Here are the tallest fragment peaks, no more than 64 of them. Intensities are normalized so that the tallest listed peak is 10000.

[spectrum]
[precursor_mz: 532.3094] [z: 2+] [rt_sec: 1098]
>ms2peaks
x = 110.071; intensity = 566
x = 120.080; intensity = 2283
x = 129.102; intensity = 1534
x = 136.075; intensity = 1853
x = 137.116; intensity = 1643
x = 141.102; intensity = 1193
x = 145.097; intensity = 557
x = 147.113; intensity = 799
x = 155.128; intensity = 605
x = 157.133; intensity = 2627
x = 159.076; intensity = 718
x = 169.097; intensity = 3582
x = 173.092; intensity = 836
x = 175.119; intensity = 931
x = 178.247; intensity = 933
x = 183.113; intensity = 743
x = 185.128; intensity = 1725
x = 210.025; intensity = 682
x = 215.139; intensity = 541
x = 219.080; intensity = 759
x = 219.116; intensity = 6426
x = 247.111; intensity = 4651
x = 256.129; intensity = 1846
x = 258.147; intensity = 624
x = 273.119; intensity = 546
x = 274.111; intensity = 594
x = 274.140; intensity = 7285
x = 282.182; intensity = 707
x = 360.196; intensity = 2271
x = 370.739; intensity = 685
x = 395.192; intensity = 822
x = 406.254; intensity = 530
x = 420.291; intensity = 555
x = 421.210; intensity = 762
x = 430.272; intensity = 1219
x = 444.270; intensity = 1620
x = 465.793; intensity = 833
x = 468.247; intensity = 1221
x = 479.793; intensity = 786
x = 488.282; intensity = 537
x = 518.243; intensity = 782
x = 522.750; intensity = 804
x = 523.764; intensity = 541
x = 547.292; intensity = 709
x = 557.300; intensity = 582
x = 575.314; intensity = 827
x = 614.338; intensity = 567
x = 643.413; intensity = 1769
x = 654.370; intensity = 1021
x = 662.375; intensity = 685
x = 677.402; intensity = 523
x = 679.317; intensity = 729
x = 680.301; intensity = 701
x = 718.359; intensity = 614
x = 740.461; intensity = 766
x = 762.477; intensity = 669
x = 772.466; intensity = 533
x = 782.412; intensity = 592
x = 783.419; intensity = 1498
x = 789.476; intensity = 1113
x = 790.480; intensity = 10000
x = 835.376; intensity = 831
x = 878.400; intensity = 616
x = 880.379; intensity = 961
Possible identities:
1) K[Label:13C(6)15N(2)]K[Label:13C(6)15N(2)]GEALFPAS: 60%
Neutral mass: 1062.604 Da
Annotated peaks:
b7 790.480
y3 274.140
immonium F 120.080
y3-H2O 256.129
b6 643.413
b8(2+) 444.270
b9(2+) 479.793
y4 421.210
y2-H2O 159.076
b7-H2O 772.466

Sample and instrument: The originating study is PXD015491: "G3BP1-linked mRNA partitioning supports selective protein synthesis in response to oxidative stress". The material is from Homo sapiens. The study asks how the stress granule nucleator G3BP1 partitions mRNAs and proteins under arsenite-induced oxidative stress in prostate cancer PC-3 cells. For proteomics, APEX proximity labelling compared heavy SILAC cells expressing APEX-G3BP1 with light SILAC cells expressing empty APEX vector, with or without arsenite. Biotinylated proteins were pulled down with streptavidin and the light and heavy samples were mixed per run. Experimental condition: strain: PC-3; material: cells; extract: streptavidin pull-down of APEX-biotinylated proteins; silac mix: light empty-vector APEX control and heavy APEX-G3BP1. Cleavage enzyme: trypsin. Peptides were fragmented with HCD and the spectra were recorded on Orbitrap Fusion Lumos.